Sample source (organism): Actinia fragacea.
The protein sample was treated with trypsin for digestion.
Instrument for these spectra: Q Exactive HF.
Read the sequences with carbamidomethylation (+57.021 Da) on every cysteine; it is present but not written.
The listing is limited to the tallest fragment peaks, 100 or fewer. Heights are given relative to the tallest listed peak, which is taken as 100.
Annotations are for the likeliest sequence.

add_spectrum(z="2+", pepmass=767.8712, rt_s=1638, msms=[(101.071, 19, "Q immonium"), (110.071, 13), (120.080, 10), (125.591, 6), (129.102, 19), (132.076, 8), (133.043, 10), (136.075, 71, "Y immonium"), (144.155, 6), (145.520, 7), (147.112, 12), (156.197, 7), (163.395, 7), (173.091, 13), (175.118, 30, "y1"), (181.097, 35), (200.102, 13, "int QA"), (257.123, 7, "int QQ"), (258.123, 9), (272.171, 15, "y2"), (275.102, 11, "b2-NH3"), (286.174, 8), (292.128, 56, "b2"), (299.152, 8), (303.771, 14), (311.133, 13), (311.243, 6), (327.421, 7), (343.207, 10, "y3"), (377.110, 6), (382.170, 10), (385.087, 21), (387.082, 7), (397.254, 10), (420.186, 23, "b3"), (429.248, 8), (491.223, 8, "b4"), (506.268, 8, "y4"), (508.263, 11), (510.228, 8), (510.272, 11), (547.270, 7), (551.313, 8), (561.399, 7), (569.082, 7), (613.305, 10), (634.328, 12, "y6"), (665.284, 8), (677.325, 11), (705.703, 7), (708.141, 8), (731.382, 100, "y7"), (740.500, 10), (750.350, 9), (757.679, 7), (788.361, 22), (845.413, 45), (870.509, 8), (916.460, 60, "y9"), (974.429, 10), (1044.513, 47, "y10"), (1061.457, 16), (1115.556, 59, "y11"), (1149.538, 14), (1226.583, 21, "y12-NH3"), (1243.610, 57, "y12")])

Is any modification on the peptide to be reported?
Modifications to report: none.

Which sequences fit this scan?
YQQAQANPGAYAPR
Confidence in the match: 99%

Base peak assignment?
At m/z 731.382 the ion is y7, which denotes the last 7 residues (PGAYAPR), charge 1+.